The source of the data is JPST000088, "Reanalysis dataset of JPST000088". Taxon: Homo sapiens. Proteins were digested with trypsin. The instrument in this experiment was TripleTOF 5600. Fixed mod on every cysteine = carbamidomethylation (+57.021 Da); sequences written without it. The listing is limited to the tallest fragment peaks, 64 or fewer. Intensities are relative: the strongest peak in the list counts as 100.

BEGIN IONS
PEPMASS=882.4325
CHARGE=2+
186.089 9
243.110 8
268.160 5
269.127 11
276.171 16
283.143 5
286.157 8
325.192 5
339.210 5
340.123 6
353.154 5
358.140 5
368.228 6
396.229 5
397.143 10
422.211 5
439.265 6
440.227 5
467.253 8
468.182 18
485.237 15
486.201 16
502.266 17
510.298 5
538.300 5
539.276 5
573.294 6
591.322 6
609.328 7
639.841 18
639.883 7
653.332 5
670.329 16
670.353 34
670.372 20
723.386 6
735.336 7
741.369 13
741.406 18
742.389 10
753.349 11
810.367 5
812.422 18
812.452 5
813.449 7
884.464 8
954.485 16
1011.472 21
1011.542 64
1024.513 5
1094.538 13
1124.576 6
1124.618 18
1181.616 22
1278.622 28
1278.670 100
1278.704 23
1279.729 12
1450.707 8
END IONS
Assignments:
276.171	y2
502.266	y4
573.294	y5
670.353	y6
812.422	y8
954.485	y10
1124.618	y12
1181.616	y13
591.322	y13²⁺
1278.670	y14
639.841	y14²⁺
1450.707	y16
186.089	b3
243.110	b4
486.201	b7
753.349	b10
810.367	b11
1094.538	b15
485.237	y4-NH3
653.332	y6-NH3
723.386	y7-H2O
353.154	b6-H2O
468.182	b7-H2O
735.336	b10-H2O
Likeliest peptide: AGGGAGDPGLGAAAAPAPETR, 0.99
Mods: none
Calculated monoisotopic mass: 1762.8598 Da
Explained intensity: 51%
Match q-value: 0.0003
Protein: Ras-related protein Rab-32 (RAB32, Q13637)
Species: Homo sapiens
Measured neutral mass: 1762.850 Da